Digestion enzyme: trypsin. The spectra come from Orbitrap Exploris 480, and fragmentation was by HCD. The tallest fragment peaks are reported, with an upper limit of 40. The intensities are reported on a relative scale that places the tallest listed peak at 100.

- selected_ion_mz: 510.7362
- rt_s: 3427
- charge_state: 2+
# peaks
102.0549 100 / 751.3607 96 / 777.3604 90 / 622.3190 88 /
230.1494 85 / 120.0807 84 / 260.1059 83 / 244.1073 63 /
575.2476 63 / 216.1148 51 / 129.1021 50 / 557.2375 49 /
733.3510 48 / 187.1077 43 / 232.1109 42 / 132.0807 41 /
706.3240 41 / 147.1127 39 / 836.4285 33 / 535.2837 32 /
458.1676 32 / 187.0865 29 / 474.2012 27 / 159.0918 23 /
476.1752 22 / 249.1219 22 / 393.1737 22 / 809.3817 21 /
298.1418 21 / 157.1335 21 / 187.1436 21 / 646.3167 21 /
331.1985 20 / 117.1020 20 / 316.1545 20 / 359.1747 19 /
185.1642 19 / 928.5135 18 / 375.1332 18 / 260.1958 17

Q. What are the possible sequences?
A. GWASEDDLK
Reliability: high

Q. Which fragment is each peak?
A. 102.0549 is Imm-E; 129.1021 is y1-H2O; 147.1127 is y1; 159.0918 is Imm-W; 216.1148 is a2; 244.1073 is b2; 260.1958 is y2; 706.3240 is y6; 777.3604 is y7

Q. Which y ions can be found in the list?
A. y1, y2, y6 and y7.

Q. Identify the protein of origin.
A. Pyruvate dehydrogenase E1 component subunit alpha (pdhA, Q1MH34, Rhizobium johnstonii), residues 306 to 314 (not unique: other genes encoding it, 1).

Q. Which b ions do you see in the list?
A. b2.

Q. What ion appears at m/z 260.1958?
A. That peak, m/z 260.1958, is y2: the last 2 residues (LK), charge 1+.